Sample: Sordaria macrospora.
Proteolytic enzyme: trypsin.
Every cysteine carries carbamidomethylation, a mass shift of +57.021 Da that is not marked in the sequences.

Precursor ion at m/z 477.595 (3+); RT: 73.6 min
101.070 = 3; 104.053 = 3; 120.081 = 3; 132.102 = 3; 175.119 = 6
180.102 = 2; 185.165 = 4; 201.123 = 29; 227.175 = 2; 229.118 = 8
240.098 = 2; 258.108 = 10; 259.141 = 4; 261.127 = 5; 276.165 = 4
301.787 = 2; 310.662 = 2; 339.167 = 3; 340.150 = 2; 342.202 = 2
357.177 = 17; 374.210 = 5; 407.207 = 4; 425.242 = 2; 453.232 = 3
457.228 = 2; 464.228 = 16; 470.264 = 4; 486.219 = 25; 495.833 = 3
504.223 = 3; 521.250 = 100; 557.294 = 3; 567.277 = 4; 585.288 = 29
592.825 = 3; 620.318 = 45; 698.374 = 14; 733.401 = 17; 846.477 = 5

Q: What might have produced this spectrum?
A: DIQEVILVGGMTR
Conf.: very strong
Other contenders: none

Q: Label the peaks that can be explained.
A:
| m/z | ion |
|---|---|
| 101.070 | imm(Q) |
| 104.053 | imm(M) |
| 175.119 | y1 |
| 201.123 | a2 |
| 227.175 | int IL |
| 229.118 | b2 |
| 240.098 | int QE-H2O |
| 258.108 | int QE |
| 259.141 | y2-NH3 |
| 261.127 | y5++ |
| 276.165 | y2 |
| 310.662 | y6++ |
| 339.167 | b3-H2O |
| 340.150 | b3-NH3 |
| 342.202 | int EVI |
| 357.177 | b3 |
| 407.207 | y3 |
| 464.228 | y4 |
| 470.264 | int IQEV |
| 486.219 | b4 |
| 504.223 | y5-NH3 |
| 521.250 | y5 |
| 557.294 | a5 |
| 567.277 | b5-H2O |
| 585.288 | b5 |
| 592.825 | y11-H2O++ |
| 620.318 | y6 |
| 698.374 | b6 |
| 733.401 | y7 |